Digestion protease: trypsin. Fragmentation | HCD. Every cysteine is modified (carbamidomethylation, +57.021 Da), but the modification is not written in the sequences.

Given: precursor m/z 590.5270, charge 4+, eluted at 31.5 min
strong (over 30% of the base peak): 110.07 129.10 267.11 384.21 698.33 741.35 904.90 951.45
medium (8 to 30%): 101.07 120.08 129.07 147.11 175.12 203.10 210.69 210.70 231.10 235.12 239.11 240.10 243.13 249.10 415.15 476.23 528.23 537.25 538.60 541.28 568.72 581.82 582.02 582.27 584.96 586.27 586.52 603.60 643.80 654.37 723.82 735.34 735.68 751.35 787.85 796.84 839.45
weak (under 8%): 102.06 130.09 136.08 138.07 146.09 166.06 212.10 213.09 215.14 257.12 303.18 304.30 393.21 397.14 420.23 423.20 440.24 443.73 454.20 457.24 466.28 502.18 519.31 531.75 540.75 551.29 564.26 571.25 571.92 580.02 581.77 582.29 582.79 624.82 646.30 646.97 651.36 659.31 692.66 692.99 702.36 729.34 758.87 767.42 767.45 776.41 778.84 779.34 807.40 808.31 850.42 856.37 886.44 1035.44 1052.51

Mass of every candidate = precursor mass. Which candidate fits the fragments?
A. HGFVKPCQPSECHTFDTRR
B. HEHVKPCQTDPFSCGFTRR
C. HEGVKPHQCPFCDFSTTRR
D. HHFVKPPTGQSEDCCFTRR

Option C, HEGVKPHQCPFCDFSTTRR.

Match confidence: confident
Identified fragments:
110.07	imm H
384.21	y6^2+
904.90	y14^2+
698.33	y17^3+
267.11	b2
741.35	y18^3+
643.80	y10^2+
723.82	y11^2+
796.84	b13^2+
175.12	y1
203.10	internal TT
239.11	a2
787.85	y12^2+
586.27	p-17^4+
603.60	y14^3+
586.52	p-17^4+ iso1
235.12	internal PH
249.10	b2-18
101.07	imm Q
120.08	imm F
537.25	b9^2+
646.30	y15^3+
779.34	y12-17^2+
393.21	b7^2+
856.37	y13^2+
212.10	b4^2+
423.20	b4
102.06	imm E
778.84	y12-18^2+
457.24	b8^2+
767.42	y6
659.31	b11^2+
551.29	b5
571.25	y13^3+